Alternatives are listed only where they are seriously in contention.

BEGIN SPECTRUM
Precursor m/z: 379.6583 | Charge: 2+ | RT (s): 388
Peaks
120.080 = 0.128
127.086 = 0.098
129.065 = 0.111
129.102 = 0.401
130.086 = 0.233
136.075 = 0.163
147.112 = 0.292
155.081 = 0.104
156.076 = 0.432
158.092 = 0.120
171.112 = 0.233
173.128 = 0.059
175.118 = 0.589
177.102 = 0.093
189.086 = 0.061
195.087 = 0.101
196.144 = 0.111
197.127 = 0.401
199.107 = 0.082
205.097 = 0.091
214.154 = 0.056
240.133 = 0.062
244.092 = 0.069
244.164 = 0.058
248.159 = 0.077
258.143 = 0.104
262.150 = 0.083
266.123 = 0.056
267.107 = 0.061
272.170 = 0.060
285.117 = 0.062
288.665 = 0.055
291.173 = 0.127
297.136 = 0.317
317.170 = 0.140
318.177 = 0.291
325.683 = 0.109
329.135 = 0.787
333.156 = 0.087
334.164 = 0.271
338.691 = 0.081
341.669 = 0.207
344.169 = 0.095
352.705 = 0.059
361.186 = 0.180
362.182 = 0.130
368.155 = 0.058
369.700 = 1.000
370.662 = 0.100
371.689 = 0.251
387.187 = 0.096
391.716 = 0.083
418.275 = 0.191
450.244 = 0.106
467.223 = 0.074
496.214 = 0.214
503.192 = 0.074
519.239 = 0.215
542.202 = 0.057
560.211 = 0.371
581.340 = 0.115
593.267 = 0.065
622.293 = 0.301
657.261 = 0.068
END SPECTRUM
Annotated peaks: y(1) (156.076), a(2) (171.112), b(2) (199.107), y(2)-H2O (267.107), y(2) (285.117), y(6)-CH4SO++ (297.136), y(6)++ (329.135), y(3)-CH4SO (368.155), y(5)-CH4SO (496.214), y(4) (503.192), y(5)-H2O (542.202), y(5) (560.211), y(6)-CH4SO (593.267), y(6) (657.261)
Sequence: TPGAM[Oxidation]EH [99%]
Mods: oxidation on M5
Elemental formula: C30H47N9O12S
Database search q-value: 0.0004
Precursor neutral mass: 757.302 Da
Cleavage: one end was not made by the enzyme

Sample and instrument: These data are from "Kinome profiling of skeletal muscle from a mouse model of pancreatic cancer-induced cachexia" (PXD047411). The origin of the sample is Mus musculus. Experimental condition: strain: C57BL/6J; material: quadriceps muscle; extract: multiplexed kinase inhibitor bead enrichment. The proteins were cleaved with trypsin. Fragmentation was carried out by HCD, with Q Exactive HF as the instrument.